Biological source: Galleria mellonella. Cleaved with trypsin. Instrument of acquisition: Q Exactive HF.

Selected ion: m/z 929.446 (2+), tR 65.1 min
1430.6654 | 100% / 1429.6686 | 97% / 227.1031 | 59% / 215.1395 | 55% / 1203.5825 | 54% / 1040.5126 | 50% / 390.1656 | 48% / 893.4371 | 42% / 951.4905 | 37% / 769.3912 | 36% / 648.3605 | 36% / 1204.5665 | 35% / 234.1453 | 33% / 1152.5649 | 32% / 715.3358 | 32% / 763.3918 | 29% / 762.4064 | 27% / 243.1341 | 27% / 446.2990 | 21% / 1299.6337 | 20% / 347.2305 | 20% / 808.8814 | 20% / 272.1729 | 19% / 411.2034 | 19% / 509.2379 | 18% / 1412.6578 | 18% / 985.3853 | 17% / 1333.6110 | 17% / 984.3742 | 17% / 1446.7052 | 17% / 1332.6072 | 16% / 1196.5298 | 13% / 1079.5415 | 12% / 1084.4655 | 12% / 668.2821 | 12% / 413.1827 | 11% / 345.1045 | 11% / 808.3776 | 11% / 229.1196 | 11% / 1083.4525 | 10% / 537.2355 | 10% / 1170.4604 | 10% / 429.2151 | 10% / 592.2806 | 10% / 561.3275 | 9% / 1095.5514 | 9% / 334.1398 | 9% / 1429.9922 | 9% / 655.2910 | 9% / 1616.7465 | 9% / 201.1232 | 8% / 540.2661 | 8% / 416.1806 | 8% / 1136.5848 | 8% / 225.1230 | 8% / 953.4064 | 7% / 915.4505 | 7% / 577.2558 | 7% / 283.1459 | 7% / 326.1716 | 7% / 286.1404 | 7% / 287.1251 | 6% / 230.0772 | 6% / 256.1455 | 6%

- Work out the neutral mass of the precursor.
  (m/z − 1.00728) × 2 = 1856.877 Da.

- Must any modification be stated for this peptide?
  Modifications to report: none.

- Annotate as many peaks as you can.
  234.1453: y2 +SK, 347.2305: y3 +L, 446.2990: y4 +V, 561.3275: y5 +D, 648.3605: y6 +S, 762.4064: y7 +N, 893.4371: y8 +M, 1040.5126: y9 +F, 1203.5825: y10 +Y, 1332.6072: y11 +E, 1429.6686: y12 +P, 715.3358: y12++, 808.3776: y13++ +W, 243.1341: b2 +EI, 429.2151: b3 +W, 1412.6578: y12-NH3, 225.1230: b2-H2O, 411.2034: b3-H2O, 215.1395: a2, 201.1232: int. LS, 227.1031: int. PE, 390.1656: int. PEY, 413.1827: int. WPE, 416.1806: int. NSDV, 537.2355: int. PEYF, 668.2821: int. PEYFM, 808.8814: y13++ M+1, 1333.6110: y11 M+1, 1430.6654: y12 M+1

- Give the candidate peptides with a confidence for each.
  EIWPEYFMNSDVLSK, high, 99%

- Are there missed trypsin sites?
  Zero.

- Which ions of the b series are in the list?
  b2 and b3.

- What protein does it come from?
  Arylphorin (LOC113516268, Q24995), residues 164 to 178.

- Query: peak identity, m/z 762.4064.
  m/z 762.4064 is identified as y7, representing the last 7 residues (NSDVLSK), charge 1+.